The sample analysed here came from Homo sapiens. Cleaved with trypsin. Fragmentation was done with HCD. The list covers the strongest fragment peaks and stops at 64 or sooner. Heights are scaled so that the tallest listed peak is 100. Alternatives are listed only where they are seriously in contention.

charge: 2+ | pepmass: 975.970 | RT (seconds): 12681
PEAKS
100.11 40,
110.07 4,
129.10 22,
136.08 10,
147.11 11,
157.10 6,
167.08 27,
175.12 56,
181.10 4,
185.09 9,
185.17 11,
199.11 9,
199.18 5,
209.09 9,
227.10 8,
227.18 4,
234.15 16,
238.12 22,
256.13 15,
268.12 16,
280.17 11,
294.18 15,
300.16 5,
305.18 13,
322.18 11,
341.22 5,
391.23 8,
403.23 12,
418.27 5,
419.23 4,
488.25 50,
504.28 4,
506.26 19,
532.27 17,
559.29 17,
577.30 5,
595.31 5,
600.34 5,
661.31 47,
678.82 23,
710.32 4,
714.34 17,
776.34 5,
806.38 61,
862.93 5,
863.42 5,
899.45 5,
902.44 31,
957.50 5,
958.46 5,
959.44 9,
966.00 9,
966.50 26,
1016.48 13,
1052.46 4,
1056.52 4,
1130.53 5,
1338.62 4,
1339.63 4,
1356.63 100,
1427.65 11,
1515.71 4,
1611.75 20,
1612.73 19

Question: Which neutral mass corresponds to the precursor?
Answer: First m/z − 1.00728, then × 2: 1949.925 Da.

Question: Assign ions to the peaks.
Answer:
147.11 y1 +K
234.15 y2 +S
305.18 y3 +A
418.27 y4 +L
902.44 y8
1016.48 y9 +N
1130.53 y10 +N
1356.63 y12 +PE
678.82 y12++
1427.65 y13 +A
714.34 y13++
1611.75 y15 +PS
806.38 y15++
862.93 y16++ +L
227.10 b2 +Q[+0.9840]P
595.31 b6
129.10 y1-H2O
1338.62 y12-H2O
209.09 b2-H2O
322.18 b3-H2O
419.23 b4-H2O
506.26 b5-H2O
577.30 b6-H2O
199.11 a2
157.10 internal PS-CO
167.08 internal PS-H2O
185.09 internal PS
238.12 internal PSA-H2O
256.13 internal PSA
1339.63 y12-H2O M+1

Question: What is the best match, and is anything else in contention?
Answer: Q[+0.9840]PLPSAPENNPEEELASK
Probability correct: 99%
Other candidates: none close

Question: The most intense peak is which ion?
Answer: m/z 1356.63, ion y12, the last 12 residues (PENNPEEELASK), charge 1+.

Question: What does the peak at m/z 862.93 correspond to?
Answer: m/z 862.93 is identified as y16++, representing the last 16 residues (LPSAPENNPEEELASK), charge 2+.

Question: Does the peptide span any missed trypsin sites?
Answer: Count: 0.